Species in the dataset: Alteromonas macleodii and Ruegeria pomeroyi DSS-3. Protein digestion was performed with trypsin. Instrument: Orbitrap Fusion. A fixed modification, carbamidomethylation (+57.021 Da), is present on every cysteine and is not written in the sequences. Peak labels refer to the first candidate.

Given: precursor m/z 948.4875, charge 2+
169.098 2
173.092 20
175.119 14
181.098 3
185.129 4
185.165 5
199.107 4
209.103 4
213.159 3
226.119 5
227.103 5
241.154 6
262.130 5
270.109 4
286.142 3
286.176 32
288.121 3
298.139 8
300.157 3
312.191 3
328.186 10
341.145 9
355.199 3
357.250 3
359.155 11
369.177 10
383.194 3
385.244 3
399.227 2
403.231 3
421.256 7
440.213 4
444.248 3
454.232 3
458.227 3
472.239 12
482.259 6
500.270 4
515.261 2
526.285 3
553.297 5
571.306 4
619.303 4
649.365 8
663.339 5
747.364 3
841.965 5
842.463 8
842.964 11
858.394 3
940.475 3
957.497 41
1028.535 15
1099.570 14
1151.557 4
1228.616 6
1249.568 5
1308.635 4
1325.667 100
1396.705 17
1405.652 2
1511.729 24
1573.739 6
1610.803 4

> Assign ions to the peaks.
175.119 y1 +R | 403.231 y3 +LD | 619.303 y5 +SE | 747.364 y6 +Q | 957.497 y8 +PI | 1028.535 y9 +A | 1099.570 y10 +A | 1228.616 y11 +E | 1325.667 y12 +P | 663.339 y12²⁺ | 1396.705 y13 +A | 1511.729 y14 +D | 1610.803 y15 +V | 173.092 b2 +TA | 286.176 b3 +L | 385.244 b4 +V | 500.270 b5 +D | 571.306 b6 +A | 940.475 y8-NH3 | 1308.635 y12-NH3 | 482.259 b5-H2O | 553.297 b6-H2O | 357.250 a4 | 169.098 int. AP | 185.129 int. AL | 185.165 int. LV-CO | 199.107 int. PE-CO | 213.159 int. LV | 227.103 int. PE | 298.139 int. APE | 328.186 int. LVD | 369.177 int. APEA | 383.194 int. VDAP | 458.227 int. IQSE

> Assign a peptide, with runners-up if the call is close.
TALVDAPEAAPIQSELDR
P(correct): 0.99
Also possible: none
Probable co-eluting peptide: YCPAGVYEVVEDEGGPR (2+, m/z 948.92): 858.394 y8 | 1249.568 y11 | 1405.652 y13 | 1573.739 y15